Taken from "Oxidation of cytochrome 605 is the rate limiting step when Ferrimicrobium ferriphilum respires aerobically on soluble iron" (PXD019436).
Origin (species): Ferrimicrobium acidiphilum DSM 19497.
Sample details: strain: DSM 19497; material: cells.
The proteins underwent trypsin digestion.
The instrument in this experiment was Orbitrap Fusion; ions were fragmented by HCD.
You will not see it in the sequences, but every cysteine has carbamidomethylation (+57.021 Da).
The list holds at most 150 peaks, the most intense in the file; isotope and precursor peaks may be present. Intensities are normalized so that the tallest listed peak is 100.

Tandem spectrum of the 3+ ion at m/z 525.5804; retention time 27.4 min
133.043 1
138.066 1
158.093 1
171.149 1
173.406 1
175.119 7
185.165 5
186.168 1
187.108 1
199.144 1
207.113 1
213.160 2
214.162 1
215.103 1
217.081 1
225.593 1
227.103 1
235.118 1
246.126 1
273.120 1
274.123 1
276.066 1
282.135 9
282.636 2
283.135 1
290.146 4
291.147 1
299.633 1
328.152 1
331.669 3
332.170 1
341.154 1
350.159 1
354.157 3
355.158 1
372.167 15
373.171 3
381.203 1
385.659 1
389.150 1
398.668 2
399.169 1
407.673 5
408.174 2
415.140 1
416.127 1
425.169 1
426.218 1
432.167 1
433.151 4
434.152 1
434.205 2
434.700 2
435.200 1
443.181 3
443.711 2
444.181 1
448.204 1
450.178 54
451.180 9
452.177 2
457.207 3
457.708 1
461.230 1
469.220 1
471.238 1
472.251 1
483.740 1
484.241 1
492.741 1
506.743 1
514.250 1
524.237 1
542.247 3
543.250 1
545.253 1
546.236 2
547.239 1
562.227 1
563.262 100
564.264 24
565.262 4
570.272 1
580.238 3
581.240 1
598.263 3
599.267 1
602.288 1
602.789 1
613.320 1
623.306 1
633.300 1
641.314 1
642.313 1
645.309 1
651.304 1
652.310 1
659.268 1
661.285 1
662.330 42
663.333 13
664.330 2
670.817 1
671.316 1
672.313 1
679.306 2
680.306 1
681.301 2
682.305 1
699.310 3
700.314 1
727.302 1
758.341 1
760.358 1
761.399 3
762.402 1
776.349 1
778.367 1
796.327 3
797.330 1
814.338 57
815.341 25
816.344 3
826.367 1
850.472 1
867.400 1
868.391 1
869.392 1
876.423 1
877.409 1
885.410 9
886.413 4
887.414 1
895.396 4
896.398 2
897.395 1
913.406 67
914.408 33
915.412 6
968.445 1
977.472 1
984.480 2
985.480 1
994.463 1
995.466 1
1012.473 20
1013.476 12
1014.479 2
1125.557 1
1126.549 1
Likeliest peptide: SFHPETDVVICDR [0.99]
Modifications: only the fixed ones
Elemental formula: C67H103N19O23S
Error: -0.1 ppm
Matched intensity: 94%
Taxon: Ferrimicrobium acidiphilum
Fragment annotation: immonium C(cam) = 133.043; y1-NH3+ = 158.093; VV-CO internal = 171.149; y1+ = 175.119; VI-CO internal = 185.165; VI-CO internal isotope = 186.168; DV-CO internal = 187.108; VV internal = 199.144; a2+ = 207.113; VI internal = 213.160; VI internal isotope = 214.162; DV internal = 215.103; y3-NH3++ = 217.081; y3++ = 225.593; PE internal = 227.103; HP internal = 235.118; IC-CO internal = 246.126; y2-NH3+ = 273.120; IC internal = 274.123; CD internal = 276.066; y4++ = 282.135; y4++ isotope = 282.636; y4++ 2nd isotope = 283.135; y2+ = 290.146; y2+ isotope = 291.147; b5++ = 299.633; PET internal = 328.152; y5++ = 331.669; y5++ isotope = 332.170; b6-H2O++ = 341.154; b6++ = 350.159; b3-H2O+ = 354.157; b3-H2O+ isotope = 355.158; b3+ = 372.167; b3+ isotope = 373.171; y6++ = 381.203; ICD internal = 389.150; b7-H2O++ = 398.668; b7-H2O++ isotope = 399.169; b7++ = 407.673; b7++ isotope = 408.174; y3-H2O+ = 432.167; y3-NH3+ = 433.151; y3-NH3+ isotope = 434.152; PETD internal = 443.181; PETD internal isotope = 444.181; b8-H2O++ = 448.204; y3+ = 450.178; y3+ isotope = 451.180; b8++ = 457.207; b8++ isotope = 457.708; b4+ = 469.220; b9++ = 506.743; PETDV internal = 542.247; PETDV internal isotope = 543.250; y4-H2O+ = 545.253; y4-NH3+ = 546.236; y4-NH3+ isotope = 547.239; y4+ = 563.262; y4+ isotope = 564.264; a5+ = 570.272; b5+ = 598.263; b5+ isotope = 599.267; y10++ = 602.288; y10++ isotope = 602.789; PETDVV internal = 641.314; PETDVV internal isotope = 642.313; y5-NH3+ = 645.309; y5+ = 662.330; y5+ isotope = 663.333; y11++ = 670.817; a6+ = 671.316; b6-H2O+ = 681.301; b6-H2O+ isotope = 682.305; b6+ = 699.310; b6+ isotope = 700.314; y6+ = 761.399; y6+ isotope = 762.402; b7-H2O+ = 796.327; b7-H2O+ isotope = 797.330; b7+ = 814.338; b7+ isotope = 815.341; b7+ 2nd isotope = 816.344; y7+ = 876.423; a8+ = 885.410; a8+ isotope = 886.413; a8+ 2nd isotope = 887.414; b8-H2O+ = 895.396; b8-H2O+ isotope = 896.398; b8-H2O+ 2nd isotope = 897.395; b8+ = 913.406; b8+ isotope = 914.408; b8+ 2nd isotope = 915.412; y8+ = 977.472; a9+ = 984.480; a9+ isotope = 985.480; b9-H2O+ = 994.463; b9-H2O+ isotope = 995.466; b9+ = 1012.473; b9+ isotope = 1013.476; b9+ 2nd isotope = 1014.479; b10+ = 1125.557